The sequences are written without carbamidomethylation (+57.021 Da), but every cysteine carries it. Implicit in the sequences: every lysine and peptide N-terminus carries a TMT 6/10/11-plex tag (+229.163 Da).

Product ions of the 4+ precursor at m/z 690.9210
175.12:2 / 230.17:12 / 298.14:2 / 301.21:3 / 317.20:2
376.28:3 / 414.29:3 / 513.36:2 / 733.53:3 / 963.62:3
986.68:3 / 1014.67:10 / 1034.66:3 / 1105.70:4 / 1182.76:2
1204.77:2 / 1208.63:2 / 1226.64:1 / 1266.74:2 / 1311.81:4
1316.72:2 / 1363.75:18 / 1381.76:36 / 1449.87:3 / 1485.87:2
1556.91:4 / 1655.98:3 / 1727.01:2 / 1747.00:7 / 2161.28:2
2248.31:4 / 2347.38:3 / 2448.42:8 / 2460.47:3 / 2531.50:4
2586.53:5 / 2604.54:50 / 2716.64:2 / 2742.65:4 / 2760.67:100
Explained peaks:
- y1, 376.28
- y2, 733.53
- y4, 963.62
- y5, 1034.66
- y6, 1105.70
- y7, 1204.77
- y10, 1449.87
- y13, 1747.00
- y15, 2161.28
- y16, 2248.31
- y17, 2347.38
- y18, 2460.47
- b1, 301.21
- b2, 414.29
- b3, 513.36
- b6, 1014.67
- b8, 1182.76
- b9, 1311.81
- b11, 1485.87
- b12, 1556.91
- b13, 1655.98
- b14, 1727.01
- a6, 986.68
- prec, 2760.67
- internal-PAE, 298.14
- tag ion, 230.17
Best hit: ALVSGKPAESSAVAATEKK, 99%
Modified residues: only the fixed ones | Molecular formula: C111[13C]16H218N26[15N]4O36 | Calculated monoisotopic mass: 2759.6568 Da | Error: -0.7 ppm | Backbone bonds with an ion: 14 of 18 | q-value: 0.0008 | Protein: NADH dehydrogenase [ubiquinone] 1 alpha subcomplex subunit 7 (NDUFA7, O95182) | Taxon: Homo sapiens | Residues whose order the peaks leave open: G5-K6, P7-A8, T16-E17

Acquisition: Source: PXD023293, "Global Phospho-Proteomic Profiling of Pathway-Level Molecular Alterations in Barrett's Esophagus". Source organism: Homo sapiens. The sample: material: esophageal biopsy; multiplexed: Barrett's esophagus, paired adjacent normal and non-Barrett's control biopsies. Peptides were produced with trypsin as the protease. Spectrometer: Q Exactive HF-X. The peak lists were processed by MaxQuant, which moves fragments of known charge to their 1+ m/z.